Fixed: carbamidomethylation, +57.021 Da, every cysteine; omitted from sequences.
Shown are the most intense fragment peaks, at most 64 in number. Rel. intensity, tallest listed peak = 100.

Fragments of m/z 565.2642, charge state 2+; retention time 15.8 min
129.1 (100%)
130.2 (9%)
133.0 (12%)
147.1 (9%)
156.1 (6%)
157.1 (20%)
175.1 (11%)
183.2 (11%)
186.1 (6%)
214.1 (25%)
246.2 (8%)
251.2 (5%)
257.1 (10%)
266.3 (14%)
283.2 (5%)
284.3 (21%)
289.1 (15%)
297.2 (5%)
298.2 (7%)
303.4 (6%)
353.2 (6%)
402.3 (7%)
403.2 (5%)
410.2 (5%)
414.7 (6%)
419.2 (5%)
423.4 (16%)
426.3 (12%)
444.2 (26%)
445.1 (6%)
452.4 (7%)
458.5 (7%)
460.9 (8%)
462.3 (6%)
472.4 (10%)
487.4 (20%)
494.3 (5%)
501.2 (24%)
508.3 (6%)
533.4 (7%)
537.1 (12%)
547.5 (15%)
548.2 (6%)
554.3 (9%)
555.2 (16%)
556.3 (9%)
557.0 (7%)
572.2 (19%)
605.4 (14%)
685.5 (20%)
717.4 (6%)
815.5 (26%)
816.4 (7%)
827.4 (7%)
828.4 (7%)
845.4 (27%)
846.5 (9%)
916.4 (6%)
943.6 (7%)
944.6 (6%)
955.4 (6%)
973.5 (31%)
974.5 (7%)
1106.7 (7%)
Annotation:
129.1 → a2
973.5 → y8
845.4 → y6
444.2 → y3
214.1 → b3
284.3 → y2
487.4 → y8++
157.1 → b2
685.5 → y5
572.2 → y4
555.2 → y4-NH3
423.4 → y6++
266.3 → y2-H2O
426.3 → y3-H2O
537.1 → y9++
257.1 → a4
147.1 → y1
554.3 → y4-H2O
974.5 → y8 iso1
827.4 → y6-H2O
186.1 → a3
916.4 → y7
Peptide candidates:
- GVGACIQCHK - 99%
PTMs: only the fixed ones | Calculated monoisotopic mass: 1128.5168 Da | Error: -2.6 ppm | Matched intensity: 55% | Cleavages seen: 9 of 9 | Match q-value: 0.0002 | Protein's organism: Homo sapiens | Residues the ladder does not order: none

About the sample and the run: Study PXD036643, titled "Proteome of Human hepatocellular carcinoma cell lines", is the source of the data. The material is from Homo sapiens. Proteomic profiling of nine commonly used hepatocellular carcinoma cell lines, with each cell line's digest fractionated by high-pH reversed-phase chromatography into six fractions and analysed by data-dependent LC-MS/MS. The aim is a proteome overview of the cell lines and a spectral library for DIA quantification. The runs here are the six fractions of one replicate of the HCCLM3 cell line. Sample details: run type: fraction series; strain: HCCLM3; material: cultured cells; health: hepatocellular carcinoma; medium: DMEM with 10% fetal bovine serum; extract: whole-cell lysate tryptic peptides, high-pH reversed-phase fractionated; fraction: 3. Digested with trypsin. Instrument: Q Exactive HF; fragmentation: HCD. Expect fragment mass errors of up to 0.5 m/z.